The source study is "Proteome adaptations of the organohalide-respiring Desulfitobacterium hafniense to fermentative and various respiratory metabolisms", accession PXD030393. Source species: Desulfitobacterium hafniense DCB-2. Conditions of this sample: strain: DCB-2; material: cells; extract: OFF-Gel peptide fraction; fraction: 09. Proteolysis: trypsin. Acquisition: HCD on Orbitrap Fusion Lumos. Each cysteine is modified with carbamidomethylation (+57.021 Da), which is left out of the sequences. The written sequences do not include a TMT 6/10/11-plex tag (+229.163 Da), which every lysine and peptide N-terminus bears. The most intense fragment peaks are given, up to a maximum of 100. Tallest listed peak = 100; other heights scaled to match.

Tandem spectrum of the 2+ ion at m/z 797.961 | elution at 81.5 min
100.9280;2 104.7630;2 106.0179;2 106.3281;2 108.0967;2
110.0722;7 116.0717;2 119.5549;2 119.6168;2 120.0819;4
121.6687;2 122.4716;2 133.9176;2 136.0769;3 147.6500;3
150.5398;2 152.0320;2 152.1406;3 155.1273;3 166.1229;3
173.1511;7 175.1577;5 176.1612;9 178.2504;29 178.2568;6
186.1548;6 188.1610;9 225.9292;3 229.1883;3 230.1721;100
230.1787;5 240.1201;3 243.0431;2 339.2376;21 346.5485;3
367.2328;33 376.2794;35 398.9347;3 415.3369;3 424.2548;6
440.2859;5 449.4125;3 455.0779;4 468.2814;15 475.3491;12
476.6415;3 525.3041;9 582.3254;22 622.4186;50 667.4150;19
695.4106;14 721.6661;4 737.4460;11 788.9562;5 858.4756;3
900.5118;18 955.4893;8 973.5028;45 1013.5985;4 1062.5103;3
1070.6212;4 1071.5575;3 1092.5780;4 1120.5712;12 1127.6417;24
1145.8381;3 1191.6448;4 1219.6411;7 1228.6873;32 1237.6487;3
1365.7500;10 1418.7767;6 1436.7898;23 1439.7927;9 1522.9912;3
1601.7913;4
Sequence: HTGGIYDFVK
Confidence: near certain
Chemical formula: C69[13C]8H117N15[15N]2O19
Theoretical neutral mass: 1593.8921 Da
Share of listed intensity explained: 70%
Protein match: DNA gyrase subunit B (gyrB, B8FXX0)
Position in protein: 229-238
Organism: Desulfitobacterium hafniense
Observed mass: 1593.907 Da
Termini: one end was not made by the enzyme
Stretches of unproven order: none
Explained peaks: imm H 110.0722; imm F 120.0819; imm Y 136.0769; tag ion 230.1721; a_1 339.2376; b_1 367.2328; y_1 376.2794; a_2 440.2859; b_2 468.2814; y_2 475.3491; b_3 525.3041; b_4 582.3254; y_3 622.4186; a_5 667.4150; b_5 695.4106; y_4 737.4460; precursor-H2O^2 788.9562; b_6 858.4756; y_5 900.5118; b_7-H2O 955.4893; b_7 973.5028; y_6 1013.5985; y_7 1070.6212; a_8 1092.5780; b_8 1120.5712; y_8 1127.6417; a_9 1191.6448; b_9 1219.6411; y_9 1228.6873